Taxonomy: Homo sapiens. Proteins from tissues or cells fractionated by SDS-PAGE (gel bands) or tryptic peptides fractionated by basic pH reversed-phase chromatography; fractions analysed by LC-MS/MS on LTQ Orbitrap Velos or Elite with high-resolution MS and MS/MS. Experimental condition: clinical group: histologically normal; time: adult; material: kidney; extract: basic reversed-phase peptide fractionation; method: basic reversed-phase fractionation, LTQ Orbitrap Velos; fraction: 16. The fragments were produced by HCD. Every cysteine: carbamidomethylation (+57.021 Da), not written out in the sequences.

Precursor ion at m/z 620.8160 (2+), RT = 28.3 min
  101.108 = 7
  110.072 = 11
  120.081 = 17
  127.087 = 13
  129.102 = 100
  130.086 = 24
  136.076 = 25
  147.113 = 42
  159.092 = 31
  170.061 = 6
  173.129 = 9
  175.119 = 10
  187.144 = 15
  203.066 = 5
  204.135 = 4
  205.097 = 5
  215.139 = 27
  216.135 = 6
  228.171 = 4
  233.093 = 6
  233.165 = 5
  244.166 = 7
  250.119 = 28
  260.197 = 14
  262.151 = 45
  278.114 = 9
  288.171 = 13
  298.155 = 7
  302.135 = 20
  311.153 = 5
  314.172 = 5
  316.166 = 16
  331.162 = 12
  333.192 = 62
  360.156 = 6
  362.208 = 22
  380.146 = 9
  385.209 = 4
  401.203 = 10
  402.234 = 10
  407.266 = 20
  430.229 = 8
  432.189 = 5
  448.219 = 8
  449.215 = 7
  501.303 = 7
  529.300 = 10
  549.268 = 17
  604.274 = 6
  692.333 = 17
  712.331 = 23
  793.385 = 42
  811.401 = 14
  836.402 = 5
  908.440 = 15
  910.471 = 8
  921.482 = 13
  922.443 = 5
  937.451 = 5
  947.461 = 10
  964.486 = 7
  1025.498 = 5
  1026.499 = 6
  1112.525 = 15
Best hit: KSDVVYTDWK
Match confidence: 0.99
Alternative assignments: nothing close
Modified residues: none; Matched intensity: 61%; Backbone bonds with an ion: 9 of 9; From protein: Alpha-1-acid glycoprotein 1 (ORM1, P02763); Position in protein: 170-179; Organism: Homo sapiens; Observed mass: 1239.617 Da; Order taken from the database: none
Peak assignments:
101.108,a1
129.102,y1-H2O
130.086,y1-NH3
136.076,immonium Y
147.113,y1
159.092,immonium W
203.066,int. SD
216.135,b2
302.135,int. SDV
314.172,int. DVV
316.166,y2-NH3
331.162,b3
333.192,y2
362.208,int. VVY
380.146,int. YTD
401.203,int. SDVV
402.234,a4
430.229,b4
448.219,y3
501.303,a5
529.300,b5
549.268,y4
712.331,y5
793.385,y6-H2O
811.401,y6
908.440,b8
910.471,y7
1025.498,y8
1026.499,y8 M+1
1112.525,y9